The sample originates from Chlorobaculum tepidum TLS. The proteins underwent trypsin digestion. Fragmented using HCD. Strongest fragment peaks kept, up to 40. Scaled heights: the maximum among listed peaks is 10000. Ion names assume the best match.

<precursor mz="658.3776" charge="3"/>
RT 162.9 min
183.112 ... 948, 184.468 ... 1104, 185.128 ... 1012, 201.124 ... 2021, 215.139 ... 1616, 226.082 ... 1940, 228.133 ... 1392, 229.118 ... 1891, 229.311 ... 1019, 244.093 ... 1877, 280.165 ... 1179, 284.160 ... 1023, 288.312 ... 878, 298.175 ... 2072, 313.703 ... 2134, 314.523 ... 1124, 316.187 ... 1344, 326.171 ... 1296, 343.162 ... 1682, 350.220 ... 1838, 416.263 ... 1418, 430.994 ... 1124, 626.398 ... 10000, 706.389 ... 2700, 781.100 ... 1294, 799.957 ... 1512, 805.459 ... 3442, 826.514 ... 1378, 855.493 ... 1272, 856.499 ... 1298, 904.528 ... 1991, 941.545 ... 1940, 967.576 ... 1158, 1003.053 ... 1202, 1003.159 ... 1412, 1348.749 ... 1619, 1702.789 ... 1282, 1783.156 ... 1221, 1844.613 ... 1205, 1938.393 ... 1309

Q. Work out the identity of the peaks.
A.
ion	m/z
y3	416.263
y5	626.398
y5++	313.703
y7	826.514
y8	941.545
b3	350.220
b6	706.389
b7	805.459
b8	904.528
internal-SLP-H2O	280.165
internal-SLP	298.175
internal-NEV	343.162

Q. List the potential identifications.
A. LVHINEVVQDSLPILQR - very strong

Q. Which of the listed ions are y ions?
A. y3, y5, y7 and y8.

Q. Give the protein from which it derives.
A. histidine kinase (CT1396, Q8KCL9), residues 509 to 525.

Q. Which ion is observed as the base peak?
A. Ion: y5. m/z: 626.398. Corresponds to the last 5 residues (PILQR), charge 1+.